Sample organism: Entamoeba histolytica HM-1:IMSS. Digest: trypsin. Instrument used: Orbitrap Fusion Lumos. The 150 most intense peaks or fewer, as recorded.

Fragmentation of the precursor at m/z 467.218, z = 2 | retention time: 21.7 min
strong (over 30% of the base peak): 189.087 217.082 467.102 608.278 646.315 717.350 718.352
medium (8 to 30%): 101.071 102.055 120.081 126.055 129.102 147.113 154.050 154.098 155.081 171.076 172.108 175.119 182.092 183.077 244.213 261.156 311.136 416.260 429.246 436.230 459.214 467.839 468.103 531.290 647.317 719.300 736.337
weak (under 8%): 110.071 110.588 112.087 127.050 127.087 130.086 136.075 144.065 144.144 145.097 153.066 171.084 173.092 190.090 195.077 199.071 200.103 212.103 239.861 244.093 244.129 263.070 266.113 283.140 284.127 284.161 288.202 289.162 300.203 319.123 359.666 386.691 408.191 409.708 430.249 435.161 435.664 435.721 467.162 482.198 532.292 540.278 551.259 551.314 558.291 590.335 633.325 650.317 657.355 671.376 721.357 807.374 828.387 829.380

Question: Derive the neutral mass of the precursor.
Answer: Computed: 932.421 Da. Method: (m/z − 1.00728) × 2.

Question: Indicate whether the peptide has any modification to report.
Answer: Modifications to report: none.

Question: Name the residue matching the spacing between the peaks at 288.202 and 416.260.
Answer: The gap equals 128.058 and corresponds to glutamine (Q), which has a residue mass of 128.059.

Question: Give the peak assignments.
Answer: 175.119 is y1 +R; 288.202 is y2 +I; 416.260 is y3 +Q; 531.290 is y4 +D; 646.315 is y5 +D; 717.350 is y6 +A; 217.082 is b2 +SE; 828.387 is y7-H2O; 199.071 is b2-H2O; 189.087 is a2; 101.071 is immonium Q; 102.055 is immonium E; 112.087 is immonium R-NH3; 190.090 is a2 13C; 532.292 is y4 13C; 647.317 is y5 13C; 718.352 is y6 13C

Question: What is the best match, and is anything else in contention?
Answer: SEADDQIR, high

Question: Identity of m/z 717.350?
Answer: m/z 717.350 = y6; the last 6 residues (ADDQIR), charge 1+.

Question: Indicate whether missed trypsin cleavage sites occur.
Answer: It has none.